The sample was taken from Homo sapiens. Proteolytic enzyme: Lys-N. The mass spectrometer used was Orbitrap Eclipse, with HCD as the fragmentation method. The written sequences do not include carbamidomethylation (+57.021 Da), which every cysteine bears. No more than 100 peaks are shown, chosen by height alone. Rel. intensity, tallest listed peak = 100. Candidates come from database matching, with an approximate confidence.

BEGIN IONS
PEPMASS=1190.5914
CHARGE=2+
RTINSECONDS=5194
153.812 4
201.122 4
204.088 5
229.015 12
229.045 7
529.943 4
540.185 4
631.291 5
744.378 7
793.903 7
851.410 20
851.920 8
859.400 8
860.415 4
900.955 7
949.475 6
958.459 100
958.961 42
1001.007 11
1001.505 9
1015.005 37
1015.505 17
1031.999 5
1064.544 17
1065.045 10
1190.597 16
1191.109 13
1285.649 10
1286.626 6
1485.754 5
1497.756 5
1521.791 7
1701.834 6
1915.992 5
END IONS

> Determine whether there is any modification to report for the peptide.
No modification to report.

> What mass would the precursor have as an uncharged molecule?
(m/z − 1.00728) × 2 = 2379.168 Da.

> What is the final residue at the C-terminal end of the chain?
S, that is, serine.

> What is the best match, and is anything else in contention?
{"KDCQVIDGRNVTVTDVDIVFS": "99%"}

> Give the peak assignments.
- 958.459: b17 2+
- 958.961: b17 2+ isotope
- 1015.005: b18 2+
- 851.410: b15 2+
- 1015.505: b18 2+ isotope
- 1064.544: b19 2+
- 1190.597: precursor 2+
- 1285.649: b11
- 1065.045: b19 2+ isotope
- 859.400: b7
- 1521.791: y14
- 793.903: b14 2+
- 900.955: b16 2+
- 744.378: b6
- 949.475: b17-H2O 2+
- 1701.834: b15
- 1485.754: b13
- 631.291: b5
- 201.122: VT internal

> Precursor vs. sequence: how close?
Theoretical m/z = 1190.5943, thus error = -2.4 ppm.

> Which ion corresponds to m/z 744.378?
The ion b6 gives the peak at m/z 744.378; it corresponds to the first 6 residues (KDCQVI), charge 1+.

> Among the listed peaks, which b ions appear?
b5, b6, b7, b11, b13, b14, b15, b16, b17, b18 and b19.

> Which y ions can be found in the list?
y14.